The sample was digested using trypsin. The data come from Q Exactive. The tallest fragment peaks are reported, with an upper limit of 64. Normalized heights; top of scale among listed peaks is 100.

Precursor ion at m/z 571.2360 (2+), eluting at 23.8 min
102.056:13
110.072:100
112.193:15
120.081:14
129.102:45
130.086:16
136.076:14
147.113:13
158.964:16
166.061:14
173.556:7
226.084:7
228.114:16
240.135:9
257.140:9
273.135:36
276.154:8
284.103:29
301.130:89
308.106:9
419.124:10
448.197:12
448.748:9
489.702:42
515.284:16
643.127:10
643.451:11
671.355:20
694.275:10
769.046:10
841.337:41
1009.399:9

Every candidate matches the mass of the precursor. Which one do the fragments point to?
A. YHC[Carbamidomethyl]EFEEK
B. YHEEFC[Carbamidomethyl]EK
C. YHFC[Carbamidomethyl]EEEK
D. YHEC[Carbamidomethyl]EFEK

Candidate C: YHFC[Carbamidomethyl]EEEK.

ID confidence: 0.99
Fragment ions: 102.056 (imm. E), 110.072 (imm. H), 120.081 (imm. F), 129.102 (y1-H2O+), 130.086 (y1-NH3+), 136.076 (imm. Y), 147.113 (y1+), 273.135 (a2+), 276.154 (y2+), 301.130 (b2+), 308.106 (int. FC[Carbamidomethyl]), 419.124 (int. C[Carbamidomethyl]EE), 448.197 (b3+), 489.702 (y7++), 694.275 (y5+), 841.337 (y6+)